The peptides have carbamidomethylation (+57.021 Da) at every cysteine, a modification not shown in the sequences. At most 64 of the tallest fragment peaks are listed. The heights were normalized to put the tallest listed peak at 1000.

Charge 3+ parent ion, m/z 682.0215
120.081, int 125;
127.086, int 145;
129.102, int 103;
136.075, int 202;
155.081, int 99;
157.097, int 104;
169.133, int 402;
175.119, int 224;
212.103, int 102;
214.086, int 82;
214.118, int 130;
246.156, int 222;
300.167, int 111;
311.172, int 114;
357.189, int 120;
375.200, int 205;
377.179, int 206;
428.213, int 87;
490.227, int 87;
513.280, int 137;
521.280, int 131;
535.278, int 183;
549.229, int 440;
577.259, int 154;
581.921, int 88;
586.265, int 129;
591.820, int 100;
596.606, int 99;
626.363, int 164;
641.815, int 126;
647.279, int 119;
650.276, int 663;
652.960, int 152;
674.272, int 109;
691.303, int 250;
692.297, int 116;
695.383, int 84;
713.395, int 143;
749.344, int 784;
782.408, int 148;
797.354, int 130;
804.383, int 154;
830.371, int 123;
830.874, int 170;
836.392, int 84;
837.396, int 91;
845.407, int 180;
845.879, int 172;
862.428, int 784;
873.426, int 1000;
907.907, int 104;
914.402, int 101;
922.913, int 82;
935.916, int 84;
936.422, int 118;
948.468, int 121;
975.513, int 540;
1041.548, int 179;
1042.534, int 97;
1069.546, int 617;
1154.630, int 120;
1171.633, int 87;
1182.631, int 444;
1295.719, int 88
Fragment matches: {"y1": 175.12, "y3": 377.18, "y5": 549.23, "y6": 650.28, "y7": 749.34, "y8": 862.43, "y9": 975.51, "y11": 1171.63, "b4": 513.28, "b5": 626.36, "b6": 713.40, "b7": 873.43, "b9": 1069.55, "b9++": 535.28, "b10": 1182.63, "b10++": 591.82, "b11": 1295.72, "y8-NH3": 845.41, "b2-NH3++": 127.09, "b6-H2O": 695.38, "b7-H2O++": 428.21, "a9": 1041.55, "a10": 1154.63}
Proposed sequence: RLNEISCPVLIVTGDSDR (very high, 99%)
Modifications: only the fixed ones; Formula: C85H146N26O30S; Theoretical neutral mass: 2043.0419 Da; Precursor error: +0.4 ppm; Backbone bonds with an ion: 11 of 17; Precursor neutral mass: 2043.043 Da; Residues whose order the peaks leave open: R1-E4, P8-V9, G14-D15, S16-D17

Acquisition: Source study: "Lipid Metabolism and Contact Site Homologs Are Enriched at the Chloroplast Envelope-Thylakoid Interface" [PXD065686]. Sampled organism(s): Lathyrus oleraceus. Experimental condition: material: chloroplast membrane fraction; extract: sucrose gradient membrane fraction, in-gel tryptic digest. The protease here was trypsin. Source instrument: Orbitrap Eclipse.